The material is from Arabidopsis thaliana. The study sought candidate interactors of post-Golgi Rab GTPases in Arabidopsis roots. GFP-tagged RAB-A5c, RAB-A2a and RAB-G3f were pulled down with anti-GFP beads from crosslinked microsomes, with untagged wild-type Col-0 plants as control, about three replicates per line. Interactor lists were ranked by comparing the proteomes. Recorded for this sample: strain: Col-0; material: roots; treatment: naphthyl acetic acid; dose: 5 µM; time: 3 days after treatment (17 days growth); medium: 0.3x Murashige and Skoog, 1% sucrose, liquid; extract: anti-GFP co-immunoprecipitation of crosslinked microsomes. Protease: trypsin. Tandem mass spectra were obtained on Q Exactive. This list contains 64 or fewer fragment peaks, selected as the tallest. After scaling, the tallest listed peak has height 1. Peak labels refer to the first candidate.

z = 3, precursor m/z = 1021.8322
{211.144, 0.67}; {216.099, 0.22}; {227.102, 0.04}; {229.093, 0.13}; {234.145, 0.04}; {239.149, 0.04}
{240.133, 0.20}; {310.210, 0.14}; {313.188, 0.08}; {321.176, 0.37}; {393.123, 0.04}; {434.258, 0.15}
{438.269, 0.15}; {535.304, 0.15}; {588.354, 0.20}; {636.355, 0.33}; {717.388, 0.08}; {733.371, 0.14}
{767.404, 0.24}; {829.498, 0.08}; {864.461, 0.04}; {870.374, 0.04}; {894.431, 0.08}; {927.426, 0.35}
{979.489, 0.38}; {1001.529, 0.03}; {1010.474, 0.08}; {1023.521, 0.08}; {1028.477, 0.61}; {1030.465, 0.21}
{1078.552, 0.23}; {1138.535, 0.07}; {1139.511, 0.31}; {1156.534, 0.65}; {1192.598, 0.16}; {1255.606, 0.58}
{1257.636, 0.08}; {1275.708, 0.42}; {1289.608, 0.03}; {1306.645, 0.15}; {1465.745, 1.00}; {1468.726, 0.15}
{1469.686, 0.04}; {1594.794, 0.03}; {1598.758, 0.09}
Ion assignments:
ion	m/z
int PL	211.144
int EP	227.102
int NN	229.093
y2	234.145
int PLV	310.210
b3	313.188
y3	321.176
int TC[Carbamidomethyl]M	393.123
y4	434.258
int PLVQ	438.269
y5	535.304
b5	588.354
y6	636.355
b6	717.388
y13^2	733.371
y7	767.404
b7	864.461
y8	927.426
b8	979.489
y9-H2O	1010.474
y9	1028.477
b9	1078.552
y10-H2O	1138.535
y10-NH3	1139.511
y10	1156.534
b10	1192.598
y11	1255.606
b11-NH3	1289.608
b11	1306.645
y13	1465.745
b12	1469.686
y14	1594.794
b13	1598.758
Candidate: IAQKFEFDVNNYEPLVQTC[Carbamidomethyl]MTTLSSK
Chance of being right: 99%
Mods: carbamidomethylation on C19
Calculated mass: 3062.4729 Da
Precursor mass error: +0.6 ppm
Matched intensity: 83%
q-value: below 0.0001
Neutral mass: 3062.475 Da
Order not fixed by the main ion series: I1-Q3, K4-F5, P14-L15, S25-K26